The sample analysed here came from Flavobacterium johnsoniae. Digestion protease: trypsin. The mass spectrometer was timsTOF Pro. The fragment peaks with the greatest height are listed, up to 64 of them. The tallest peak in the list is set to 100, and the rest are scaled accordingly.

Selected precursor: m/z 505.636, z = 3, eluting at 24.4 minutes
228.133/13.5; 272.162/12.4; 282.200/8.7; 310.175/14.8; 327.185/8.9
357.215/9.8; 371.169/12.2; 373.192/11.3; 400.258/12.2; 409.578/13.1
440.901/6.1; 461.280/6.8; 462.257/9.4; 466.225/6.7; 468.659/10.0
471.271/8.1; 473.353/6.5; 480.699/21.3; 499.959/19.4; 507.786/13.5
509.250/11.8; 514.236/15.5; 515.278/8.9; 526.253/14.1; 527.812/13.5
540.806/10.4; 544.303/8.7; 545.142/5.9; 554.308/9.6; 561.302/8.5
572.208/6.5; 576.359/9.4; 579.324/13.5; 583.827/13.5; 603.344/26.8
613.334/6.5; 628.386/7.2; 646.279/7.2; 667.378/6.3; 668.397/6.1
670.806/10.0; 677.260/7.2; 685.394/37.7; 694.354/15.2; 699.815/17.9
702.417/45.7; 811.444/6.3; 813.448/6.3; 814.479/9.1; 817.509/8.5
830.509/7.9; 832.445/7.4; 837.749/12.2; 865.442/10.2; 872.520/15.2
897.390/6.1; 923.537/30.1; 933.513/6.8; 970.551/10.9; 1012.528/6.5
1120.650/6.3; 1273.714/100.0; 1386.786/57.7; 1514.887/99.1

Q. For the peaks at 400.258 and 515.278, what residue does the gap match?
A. The two peaks differ by 115.020; this matches aspartate (D), residue mass 115.027.

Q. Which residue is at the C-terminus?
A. K, that is, lysine.

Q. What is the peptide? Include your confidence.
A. KIASDKGIQLSQVK, probability 0.99

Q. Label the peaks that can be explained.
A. 1273.714 = y12 | 1514.887 = p | 1386.786 = y13 | 702.417 = y6 | 685.394 = y6-NH3 | 923.537 = b9-H2O | 499.959 = p-NH3^3 | 872.520 = y8 | 527.812 = b10^2 | 272.162 = internal IAS | 400.258 = b4 | 357.215 = y3-NH3 | 515.278 = b5 | 471.271 = b9^2 | 461.280 = y4

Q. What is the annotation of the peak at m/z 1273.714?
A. That's y12 at m/z 1273.714, in other words the last 12 residues (ASDKGIQLSQVK), charge 1+.

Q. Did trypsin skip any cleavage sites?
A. 2, after K1 and K6.

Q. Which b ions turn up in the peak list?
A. b4, b5, b9 and b10.